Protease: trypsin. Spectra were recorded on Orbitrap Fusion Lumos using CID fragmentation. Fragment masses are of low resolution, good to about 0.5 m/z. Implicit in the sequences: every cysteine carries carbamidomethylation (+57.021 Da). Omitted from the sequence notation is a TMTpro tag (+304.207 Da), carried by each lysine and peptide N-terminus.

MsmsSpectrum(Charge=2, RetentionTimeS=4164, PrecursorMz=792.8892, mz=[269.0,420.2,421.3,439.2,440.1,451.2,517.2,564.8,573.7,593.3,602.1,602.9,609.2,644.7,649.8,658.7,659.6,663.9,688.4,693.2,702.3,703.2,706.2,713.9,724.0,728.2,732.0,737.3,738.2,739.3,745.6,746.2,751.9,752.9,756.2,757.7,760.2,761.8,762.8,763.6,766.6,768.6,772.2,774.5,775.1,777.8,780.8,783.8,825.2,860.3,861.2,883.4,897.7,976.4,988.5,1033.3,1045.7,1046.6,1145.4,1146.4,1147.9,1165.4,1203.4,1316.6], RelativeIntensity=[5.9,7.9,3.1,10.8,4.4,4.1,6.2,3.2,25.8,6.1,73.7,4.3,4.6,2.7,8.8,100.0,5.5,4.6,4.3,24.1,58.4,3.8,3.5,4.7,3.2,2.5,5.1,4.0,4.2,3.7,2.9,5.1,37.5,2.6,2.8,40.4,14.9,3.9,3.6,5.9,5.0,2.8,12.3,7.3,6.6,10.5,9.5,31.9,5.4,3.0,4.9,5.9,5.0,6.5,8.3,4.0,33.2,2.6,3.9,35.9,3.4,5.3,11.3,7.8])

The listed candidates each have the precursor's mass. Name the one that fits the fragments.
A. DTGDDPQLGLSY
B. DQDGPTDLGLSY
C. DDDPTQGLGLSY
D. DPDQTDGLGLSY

D: DPDQTDGLGLSY. Ion types: b and y; matched: 10 for A, 9 for B, 12 for C and 15 for D.

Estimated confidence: firm
Interpreted peaks: [(1146.4, "b8"), (783.8, "precursor-H2O^2"), (760.2, "b4"), (1203.4, "b9"), (439.2, "y4"), (420.2, "b1"), (1316.6, "b10"), (976.4, "b6"), (517.2, "b2"), (269.0, "y2"), (825.2, "y8"), (1165.4, "y11"), (861.2, "b5"), (609.2, "y6"), (440.1, "y4+i"), (1033.3, "b7"), (706.2, "y7-H2O")]